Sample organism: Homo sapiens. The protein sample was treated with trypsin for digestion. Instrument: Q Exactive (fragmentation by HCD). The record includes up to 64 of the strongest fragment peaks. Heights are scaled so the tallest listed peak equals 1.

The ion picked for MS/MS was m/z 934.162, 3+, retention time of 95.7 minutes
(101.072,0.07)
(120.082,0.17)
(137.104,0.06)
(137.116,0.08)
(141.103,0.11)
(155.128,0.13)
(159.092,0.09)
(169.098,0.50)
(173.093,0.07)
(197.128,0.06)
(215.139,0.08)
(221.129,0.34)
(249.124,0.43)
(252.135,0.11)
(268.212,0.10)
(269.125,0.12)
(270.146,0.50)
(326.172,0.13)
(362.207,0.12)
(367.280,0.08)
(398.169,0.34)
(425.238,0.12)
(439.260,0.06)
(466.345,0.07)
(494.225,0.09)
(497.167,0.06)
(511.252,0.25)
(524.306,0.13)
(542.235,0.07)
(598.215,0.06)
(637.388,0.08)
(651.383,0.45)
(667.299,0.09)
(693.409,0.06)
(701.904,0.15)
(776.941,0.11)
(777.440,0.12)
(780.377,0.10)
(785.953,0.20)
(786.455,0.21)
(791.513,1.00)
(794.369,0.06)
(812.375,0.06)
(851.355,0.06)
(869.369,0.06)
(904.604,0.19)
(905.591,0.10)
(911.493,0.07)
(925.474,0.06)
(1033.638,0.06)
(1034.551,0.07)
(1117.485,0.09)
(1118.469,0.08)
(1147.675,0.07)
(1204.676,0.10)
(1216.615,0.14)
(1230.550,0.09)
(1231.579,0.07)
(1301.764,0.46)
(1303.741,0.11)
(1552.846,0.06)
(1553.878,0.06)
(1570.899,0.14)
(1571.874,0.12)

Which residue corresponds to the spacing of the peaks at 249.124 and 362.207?
Observed 113.083, residue mass 113.084, matched to leucine or isoleucine (L/I).

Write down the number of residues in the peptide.
Its length is 26 residues.

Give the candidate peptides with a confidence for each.
TFITSDFM[Oxidation]TGIPATPGNEIPVEVVLK[Label:13C(6)15N(2)]
Conf.: almost certain, 99%

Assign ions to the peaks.
immonium F at 120.082, y1-H2O+ at 137.116, int PA-CO at 141.103, y1+ at 155.128, int PA at 169.098, int AT at 173.093, int PV at 197.128, int IT at 215.139, a2+ at 221.129, b2+ at 249.124, int PAT-H2O at 252.135, y2+ at 268.212, int PGN at 269.125, int PAT at 270.146, int PVE at 326.172, b3+ at 362.207, y3+ at 367.280, int PGNE at 398.169, int PVEV at 425.238, y4+ at 466.345, int PGNEI at 511.252, int PVEVV at 524.306, y12++ at 651.383, y13++ at 701.904, y15-H2O++ at 776.941, y15-NH3++ at 777.440, y15++ at 785.953, y15++ 13C at 786.455, y7+ at 791.513, b7-H2O+ at 794.369, b7+ at 812.375, y8+ at 904.604, y9+ at 1033.638, b10+ at 1117.485, y10+ at 1147.675, y12+ at 1301.764, y15-NH3+ at 1553.878, y15+ at 1570.899

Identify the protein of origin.
GMP synthase [glutamine-hydrolyzing] (GMPS, P49915), residues 639 to 664.

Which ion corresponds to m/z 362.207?
The peak at m/z 362.207 is the ion b3+, which here means the first 3 residues (TFI), charge 1+.

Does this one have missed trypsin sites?
None were missed.

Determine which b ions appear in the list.
b2, b3, b7 and b10.